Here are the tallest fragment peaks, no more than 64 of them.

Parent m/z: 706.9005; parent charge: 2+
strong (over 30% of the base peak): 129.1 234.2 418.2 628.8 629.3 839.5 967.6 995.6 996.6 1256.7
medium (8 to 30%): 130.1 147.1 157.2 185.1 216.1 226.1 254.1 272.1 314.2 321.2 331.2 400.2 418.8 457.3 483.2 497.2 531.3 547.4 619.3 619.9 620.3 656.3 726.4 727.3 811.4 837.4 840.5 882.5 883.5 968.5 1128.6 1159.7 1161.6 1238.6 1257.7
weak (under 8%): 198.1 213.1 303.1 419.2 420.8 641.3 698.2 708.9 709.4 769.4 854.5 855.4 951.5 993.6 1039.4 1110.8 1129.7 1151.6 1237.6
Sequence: GVPMDRLLLPSSK - confident, 99%
Modified residues: none | Matched intensity: 64% | Observed mass: 1411.786 Da
Fragment ions: a2 at 129.1, y1 at 147.1, b2 at 157.2, y2-H2O at 216.1, a3 at 226.1, y2 at 234.2, b3 at 254.1, y3-H2O at 303.1, y3 at 321.2, y4-H2O at 400.2, y4 at 418.2, y8²⁺ at 457.3, b5-NH3 at 483.2, y5 at 531.3, y11-H2O²⁺ at 619.9, y11²⁺ at 628.8, b6 at 656.3, b7 at 769.4, a8 at 854.5, b8 at 882.5, b8+i at 883.5, a9 at 967.6, b9 at 995.6, b9+i at 996.6, a11 at 1151.6, y10 at 1159.7, b11-H2O at 1161.6, y11-H2O or a12 at 1238.6, y11 at 1256.7, y11+i at 1257.7

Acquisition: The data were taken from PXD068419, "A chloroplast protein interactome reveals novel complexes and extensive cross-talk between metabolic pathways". The sample originates from Chlamydomonas reinhardtii. The sample: material: cells; genotype: expressing Venus-3xFLAG-tagged chloroplast protein; treatment: anti-FLAG affinity purification; medium: TP medium, air bubbling, 150 umol photons m-2 s-1 light; extract: FLAG pull-down eluate, in-gel tryptic digest. Digested with trypsin. The mass spectrometer used for acquisition was Orbitrap Fusion Lumos. Fragment tolerance: 0.5 m/z.